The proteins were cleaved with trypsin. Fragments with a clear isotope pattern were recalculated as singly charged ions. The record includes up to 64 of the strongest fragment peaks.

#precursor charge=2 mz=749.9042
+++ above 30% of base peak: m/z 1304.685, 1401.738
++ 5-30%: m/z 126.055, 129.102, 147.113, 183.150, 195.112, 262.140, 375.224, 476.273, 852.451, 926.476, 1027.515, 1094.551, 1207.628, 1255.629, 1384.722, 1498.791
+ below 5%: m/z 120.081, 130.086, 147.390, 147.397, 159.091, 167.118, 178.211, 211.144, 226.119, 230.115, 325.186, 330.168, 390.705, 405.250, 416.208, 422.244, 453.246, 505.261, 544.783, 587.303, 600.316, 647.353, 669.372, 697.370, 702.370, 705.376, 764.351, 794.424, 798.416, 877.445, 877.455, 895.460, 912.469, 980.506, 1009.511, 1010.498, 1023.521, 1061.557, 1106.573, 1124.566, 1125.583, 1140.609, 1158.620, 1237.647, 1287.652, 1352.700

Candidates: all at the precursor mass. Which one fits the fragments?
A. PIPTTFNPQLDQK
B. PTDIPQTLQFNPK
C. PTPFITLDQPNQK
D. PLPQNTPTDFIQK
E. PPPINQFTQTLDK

Option E, PPPINQFTQTLDK.

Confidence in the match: 90%
Assigned peaks: imm(F) at 120.081; y1-H2O at 129.102; y1-NH3 at 130.086; y1 at 147.113; a2 at 167.118; int(PI-CO) at 183.150; b2 at 195.112; int(PI) at 211.144; int(TQ) at 230.115; y2 at 262.140; int(PIN) at 325.186; int(TLD) at 330.168; y3 at 375.224; b4 at 405.250; int(PINQ) at 453.246; y4 at 476.273; y5-NH3 at 587.303; int(PINQF) at 600.316; b6 at 647.353; int(PPINQF) at 697.370; y6 at 705.376; b7 at 794.424; y7 at 852.451; b8-H2O at 877.455; b8 at 895.460; y8 at 980.506; b9 at 1023.521; y9 at 1094.551; b10-H2O at 1106.573; b10 at 1124.566; y10 at 1207.628; b11 at 1237.647; y11-NH3 at 1287.652; y11 at 1304.685; b12 at 1352.700; y12-NH3 at 1384.722; y12 at 1401.738; prec at 1498.791